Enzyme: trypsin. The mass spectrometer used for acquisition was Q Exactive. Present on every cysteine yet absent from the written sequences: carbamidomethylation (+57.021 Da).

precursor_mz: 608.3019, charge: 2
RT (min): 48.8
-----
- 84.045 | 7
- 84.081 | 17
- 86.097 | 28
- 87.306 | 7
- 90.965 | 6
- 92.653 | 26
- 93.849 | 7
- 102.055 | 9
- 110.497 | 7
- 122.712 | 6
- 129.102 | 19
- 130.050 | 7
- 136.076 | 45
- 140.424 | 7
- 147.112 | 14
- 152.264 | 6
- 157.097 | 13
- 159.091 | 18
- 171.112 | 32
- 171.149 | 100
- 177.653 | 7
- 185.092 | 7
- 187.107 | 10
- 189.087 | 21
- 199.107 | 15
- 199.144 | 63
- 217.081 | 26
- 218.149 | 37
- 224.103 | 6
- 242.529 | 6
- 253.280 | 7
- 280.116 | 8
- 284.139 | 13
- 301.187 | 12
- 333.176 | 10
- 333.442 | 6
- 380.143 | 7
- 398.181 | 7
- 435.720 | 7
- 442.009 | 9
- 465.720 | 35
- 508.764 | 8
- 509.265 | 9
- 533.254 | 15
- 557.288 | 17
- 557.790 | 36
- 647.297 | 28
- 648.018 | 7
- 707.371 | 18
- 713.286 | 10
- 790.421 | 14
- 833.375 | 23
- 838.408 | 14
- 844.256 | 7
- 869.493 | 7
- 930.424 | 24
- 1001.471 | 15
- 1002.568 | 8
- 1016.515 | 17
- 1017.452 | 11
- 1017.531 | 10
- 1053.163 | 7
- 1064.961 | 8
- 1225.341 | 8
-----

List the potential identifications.
1. VVSPWNAEDAK (confidence 99%)

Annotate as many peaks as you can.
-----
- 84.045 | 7 imm. E-H2O
- 84.081 | 17 imm. K-NH3
- 86.097 | 28 ?
- 87.306 | 7 ?
- 90.965 | 6 ?
- 92.653 | 26 ?
- 93.849 | 7 ?
- 102.055 | 9 imm. E
- 110.497 | 7 ?
- 122.712 | 6 ?
- 129.102 | 19 y1-H2O
- 130.050 | 7 ?
- 136.076 | 45 ?
- 140.424 | 7 ?
- 147.112 | 14 y1
- 152.264 | 6 ?
- 157.097 | 13 ?
- 159.091 | 18 imm. W
- 171.112 | 32 ?
- 171.149 | 100 a2
- 177.653 | 7 ?
- 185.092 | 7 ?
- 187.107 | 10 ?
- 189.087 | 21 ?
- 199.107 | 15 ?
- 199.144 | 63 b2
- 217.081 | 26 ?
- 218.149 | 37 y2
- 224.103 | 6 ?
- 242.529 | 6 ?
- 253.280 | 7 ?
- 280.116 | 8 ?
- 284.139 | 13 ?
- 301.187 | 12 ?
- 333.176 | 10 y3
- 333.442 | 6 ?
- 380.143 | 7 ?
- 398.181 | 7 internal PWN
- 435.720 | 7 ?
- 442.009 | 9 ?
- 465.720 | 35 y8++
- 508.764 | 8 ?
- 509.265 | 9 ?
- 533.254 | 15 y5
- 557.288 | 17 ?
- 557.790 | 36 ?
- 647.297 | 28 y6
- 648.018 | 7 ?
- 707.371 | 18 ?
- 713.286 | 10 internal PWNAED
- 790.421 | 14 ?
- 833.375 | 23 y7
- 838.408 | 14 ?
- 844.256 | 7 ?
- 869.493 | 7 ?
- 930.424 | 24 y8
- 1001.471 | 15 ?
- 1002.568 | 8 ?
- 1016.515 | 17 ?
- 1017.452 | 11 y9
- 1017.531 | 10 ?
- 1053.163 | 7 ?
- 1064.961 | 8 ?
- 1225.341 | 8 ?
-----
Further peaks fit a co-eluting peptide: SEYMVGSYGPK, charge 2, m/z 609.28; its peaks: b2 217.08, y3 301.19, b3 380.14, y7 707.37, y8 838.41, y9 1001.47